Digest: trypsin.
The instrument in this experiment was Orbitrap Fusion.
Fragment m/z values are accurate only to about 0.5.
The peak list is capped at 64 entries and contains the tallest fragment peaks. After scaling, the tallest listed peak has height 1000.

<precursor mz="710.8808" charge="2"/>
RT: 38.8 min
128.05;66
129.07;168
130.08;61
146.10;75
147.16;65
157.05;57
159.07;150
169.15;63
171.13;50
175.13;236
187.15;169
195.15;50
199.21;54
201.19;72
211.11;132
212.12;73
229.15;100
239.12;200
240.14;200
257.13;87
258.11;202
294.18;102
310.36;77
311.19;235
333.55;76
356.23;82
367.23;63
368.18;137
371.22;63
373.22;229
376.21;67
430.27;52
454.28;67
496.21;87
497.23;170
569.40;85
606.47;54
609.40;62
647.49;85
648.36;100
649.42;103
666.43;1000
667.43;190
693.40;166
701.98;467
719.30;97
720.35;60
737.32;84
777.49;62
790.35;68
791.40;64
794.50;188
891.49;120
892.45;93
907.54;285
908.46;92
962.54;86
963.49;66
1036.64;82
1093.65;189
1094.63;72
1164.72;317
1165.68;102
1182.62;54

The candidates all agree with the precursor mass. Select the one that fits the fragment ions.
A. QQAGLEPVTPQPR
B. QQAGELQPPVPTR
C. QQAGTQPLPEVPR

Candidate B: QQAGELQPPVPTR.

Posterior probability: 99%
Assignments: y6 = 666.43, parent-H2O 2+ = 701.98, y11 = 1164.72, y8 = 907.54, y1 = 175.13, b3-NH3 = 311.19, y3 = 373.22, y2-H2O = 258.11, b2-NH3 = 240.14, b2-H2O = 239.12, y6 iso1 = 667.43, y10 = 1093.65, y7 = 794.50, b5-NH3 = 497.23, b4-NH3 = 368.18, y6-NH3 = 649.42, y11 iso1 = 1165.68, y6-H2O = 648.36, a2 = 229.15, y8 iso1 = 908.46, b2 = 257.13, b5-H2O = 496.21, y5 = 569.40, b7-H2O = 737.32, y9 = 1036.64, y3-NH3 = 356.23, y10 iso1 = 1094.63, b4-H2O = 367.23, b6-H2O = 609.40, y7-NH3 = 777.49, y1-H2O = 157.05